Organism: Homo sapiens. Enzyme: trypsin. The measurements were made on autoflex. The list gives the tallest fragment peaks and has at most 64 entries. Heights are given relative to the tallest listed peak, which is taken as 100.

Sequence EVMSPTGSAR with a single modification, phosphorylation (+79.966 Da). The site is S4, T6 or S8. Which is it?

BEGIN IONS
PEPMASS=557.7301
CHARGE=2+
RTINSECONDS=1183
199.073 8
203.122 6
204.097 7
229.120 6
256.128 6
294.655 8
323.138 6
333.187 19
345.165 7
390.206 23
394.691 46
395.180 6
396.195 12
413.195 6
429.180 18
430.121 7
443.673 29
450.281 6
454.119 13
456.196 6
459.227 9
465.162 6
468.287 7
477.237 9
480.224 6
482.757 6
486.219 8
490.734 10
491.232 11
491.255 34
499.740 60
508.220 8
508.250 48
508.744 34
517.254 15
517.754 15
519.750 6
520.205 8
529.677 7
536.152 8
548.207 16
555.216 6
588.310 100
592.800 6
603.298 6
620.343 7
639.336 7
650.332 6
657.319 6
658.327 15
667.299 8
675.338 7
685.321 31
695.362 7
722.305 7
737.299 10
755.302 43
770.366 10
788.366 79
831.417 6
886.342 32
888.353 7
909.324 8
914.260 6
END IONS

S4 accounts for y6(2+) at 294.655, y5 at 491.255 and y6 at 588.310, which T6 cannot do. Agreement with y4 at 390.206, y5 at 491.255 and y6 at 588.310 is found for S4 but not for S8. The modification resides on S4; written in full, EVMS[Phospho]PTGSAR.

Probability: 99%
Labelled peaks:
229.120 b2
256.128 int. PTG
294.655 y6(2+)
333.187 y3
390.206 y4
394.691 y8-H3PO4(2+)
429.180 b4-H3PO4
443.673 y8(2+)
491.255 y5
508.744 p-H3PO4(2+)
588.310 y6
657.319 y7-H3PO4
737.299 y7-H2O
755.302 y7
788.366 y8-H3PO4
886.342 y8